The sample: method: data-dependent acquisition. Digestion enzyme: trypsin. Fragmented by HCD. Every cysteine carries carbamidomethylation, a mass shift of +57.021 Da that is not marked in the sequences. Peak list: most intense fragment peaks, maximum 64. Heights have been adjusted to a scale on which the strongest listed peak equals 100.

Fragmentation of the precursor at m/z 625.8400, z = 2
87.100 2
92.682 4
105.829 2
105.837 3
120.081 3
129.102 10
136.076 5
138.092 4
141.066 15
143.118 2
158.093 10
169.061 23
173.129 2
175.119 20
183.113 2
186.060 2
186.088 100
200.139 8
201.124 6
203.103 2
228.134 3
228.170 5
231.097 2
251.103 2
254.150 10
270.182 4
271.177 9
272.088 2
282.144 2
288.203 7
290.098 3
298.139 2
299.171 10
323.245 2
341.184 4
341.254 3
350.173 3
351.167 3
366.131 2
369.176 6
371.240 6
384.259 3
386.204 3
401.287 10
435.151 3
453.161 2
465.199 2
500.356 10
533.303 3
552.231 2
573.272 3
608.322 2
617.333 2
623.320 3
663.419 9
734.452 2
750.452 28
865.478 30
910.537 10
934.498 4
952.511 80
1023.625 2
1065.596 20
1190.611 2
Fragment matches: 175.119 = y1; 288.203 = y2; 401.287 = y3; 500.356 = y4; 663.419 = y5; 750.452 = y6; 865.478 = y7; 952.511 = y8; 1065.596 = y9; 533.303 = y9^2; 186.088 = b2; 299.171 = b3; 386.204 = b4; 384.259 = y3-NH3; 934.498 = y8-H2O; 169.061 = b2-NH3; 282.144 = b3-NH3; 369.176 = b4-NH3; 158.093 = a2; 271.177 = a3; 617.333 = parent-NH3^2; 173.129 = IS-CO internal; 183.113 = IS-H2O internal; 200.139 = NI-CO internal; 201.124 = IS internal; 228.134 = NI internal; 251.103 = SY internal; 272.088 = SDS-H2O internal; 290.098 = SDS internal; 350.173 = SYV internal; 366.131 = DSY internal; 453.161 = SDSY internal; 465.199 = DSYV internal; 136.076 = immonium Y
Peptide: ANISDSYVLLR [near certain, 99%]
Mods: none; Molecular formula: C55H91N15O18; Theoretical neutral mass: 1249.6667 Da; Precursor error: -1.0 ppm; Matched intensity: 78%; Bond coverage: 9 of 10; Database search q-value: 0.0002; Order taken from the database: A1-N2